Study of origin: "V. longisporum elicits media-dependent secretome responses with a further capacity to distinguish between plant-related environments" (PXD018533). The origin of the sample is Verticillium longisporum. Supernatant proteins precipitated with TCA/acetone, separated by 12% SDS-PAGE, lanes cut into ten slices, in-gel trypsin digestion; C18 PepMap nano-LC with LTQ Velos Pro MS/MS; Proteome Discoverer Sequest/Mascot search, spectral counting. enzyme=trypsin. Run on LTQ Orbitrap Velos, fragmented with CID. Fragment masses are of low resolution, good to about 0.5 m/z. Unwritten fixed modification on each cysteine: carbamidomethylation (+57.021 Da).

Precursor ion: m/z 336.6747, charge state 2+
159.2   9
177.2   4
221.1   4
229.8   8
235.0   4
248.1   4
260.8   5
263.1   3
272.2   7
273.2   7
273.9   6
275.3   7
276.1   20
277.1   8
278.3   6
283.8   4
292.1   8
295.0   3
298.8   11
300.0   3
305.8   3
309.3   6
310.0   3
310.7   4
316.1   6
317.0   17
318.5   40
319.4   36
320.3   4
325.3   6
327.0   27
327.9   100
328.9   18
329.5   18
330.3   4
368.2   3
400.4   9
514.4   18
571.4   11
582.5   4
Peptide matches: {"TGNAGPR": "98%"}
Error: -0.4 ppm
Explained intensity: 34%
Cleavages seen: 4 of 6
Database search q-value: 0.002
Observed mass: 671.335 Da
Residues the ladder does not order: A4-G5, P6-R7
Annotated peaks: [(159.2, "b2"), (272.2, "y2"), (273.2, "b3"), (327.9, "precursor-H2O^2"), (400.4, "y4"), (514.4, "y5"), (571.4, "y6")]